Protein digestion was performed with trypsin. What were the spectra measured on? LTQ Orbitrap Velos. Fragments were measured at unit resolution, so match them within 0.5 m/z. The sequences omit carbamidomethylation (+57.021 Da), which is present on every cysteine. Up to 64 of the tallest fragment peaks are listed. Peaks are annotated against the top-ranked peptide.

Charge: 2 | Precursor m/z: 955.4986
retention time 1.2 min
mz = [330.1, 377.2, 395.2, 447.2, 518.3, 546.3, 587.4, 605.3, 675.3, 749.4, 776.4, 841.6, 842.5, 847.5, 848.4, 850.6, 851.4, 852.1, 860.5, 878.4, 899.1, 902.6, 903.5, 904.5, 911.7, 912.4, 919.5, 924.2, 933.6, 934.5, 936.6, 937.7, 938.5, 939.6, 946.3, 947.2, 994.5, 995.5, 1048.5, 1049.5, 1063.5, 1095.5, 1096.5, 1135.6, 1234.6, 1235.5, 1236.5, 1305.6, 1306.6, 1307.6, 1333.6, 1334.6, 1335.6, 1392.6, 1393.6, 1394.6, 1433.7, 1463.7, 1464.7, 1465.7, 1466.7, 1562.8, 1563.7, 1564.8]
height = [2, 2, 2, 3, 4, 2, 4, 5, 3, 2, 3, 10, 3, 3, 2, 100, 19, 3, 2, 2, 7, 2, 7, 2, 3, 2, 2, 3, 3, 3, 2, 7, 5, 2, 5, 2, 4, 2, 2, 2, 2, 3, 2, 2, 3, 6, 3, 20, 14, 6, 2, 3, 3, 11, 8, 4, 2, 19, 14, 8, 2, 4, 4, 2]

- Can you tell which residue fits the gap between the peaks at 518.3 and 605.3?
  Subtraction gives 87.0, which matches the residue mass of serine (S) (87.0).

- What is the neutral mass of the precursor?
  From (m/z − 1.00728) × 2 we get 1908.983 Da.

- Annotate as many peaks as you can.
  546.3: y4
675.3: y5 +E
776.4: y6 +T
847.5: y7 +A
994.5: y8 +F
1095.5: y9 +T
1305.6: y11 +PL
1392.6: y12 +S
1463.7: y13 +A
1562.8: y14 +V
850.6: y15²⁺ +H
899.1: y16²⁺ +P
447.2: b4
518.3: b5 +A
605.3: b6 +S
1063.5: b10
1235.5: b12 +AT
841.6: y15-H2O²⁺
330.1: b3-H2O
587.4: b6-H2O
995.5: y8+i
1096.5: y9+i
1236.5: b12+i
1306.6: y11+i
1393.6: y12+i
1464.7: y13+i
1563.7: y14+i

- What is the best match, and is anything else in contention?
  LPHVASPLTFATEEEIR
Probability correct: 99%